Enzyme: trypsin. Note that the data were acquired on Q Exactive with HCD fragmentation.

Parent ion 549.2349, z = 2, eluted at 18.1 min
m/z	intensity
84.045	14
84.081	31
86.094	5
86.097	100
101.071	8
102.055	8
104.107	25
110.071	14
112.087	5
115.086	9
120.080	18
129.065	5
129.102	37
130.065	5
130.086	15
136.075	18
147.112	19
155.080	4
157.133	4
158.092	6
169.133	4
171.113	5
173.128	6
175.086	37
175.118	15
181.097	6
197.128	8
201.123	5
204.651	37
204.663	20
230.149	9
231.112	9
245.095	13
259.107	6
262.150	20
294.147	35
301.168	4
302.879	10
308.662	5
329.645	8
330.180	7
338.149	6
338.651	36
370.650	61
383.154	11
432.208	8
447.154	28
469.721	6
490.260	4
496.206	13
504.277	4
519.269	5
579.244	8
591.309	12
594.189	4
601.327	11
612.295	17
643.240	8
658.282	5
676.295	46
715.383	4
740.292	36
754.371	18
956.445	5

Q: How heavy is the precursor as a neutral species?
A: It comes to 1096.455 Da, via (m/z − 1.00728) × 2.

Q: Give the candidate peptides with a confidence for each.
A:
* [Gln->pyro-Glu]-QFVPM[Oxidation]SDM[Oxidation]K | 99%

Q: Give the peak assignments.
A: a1 = 84.045; imm K-NH3 = 84.081; imm Q = 101.071; imm F = 120.080; y1-H2O = 129.102; y1-NH3 = 130.086; y1 = 147.112; y2-CH4SO = 230.149; a2 = 231.112; b2 = 259.107; y2 = 294.147; a3 = 330.180; y6-CH4SO++ = 338.651; y6++ = 370.650; y4-CH4SO = 432.208; int(PM[Oxidation]SD) = 447.154; y4 = 496.206; y5-CH4SO = 579.244; int(PM[Oxidation]SDM[Oxidation]) = 594.189; y5 = 643.240; y6-CH4SO = 676.295; y6 = 740.292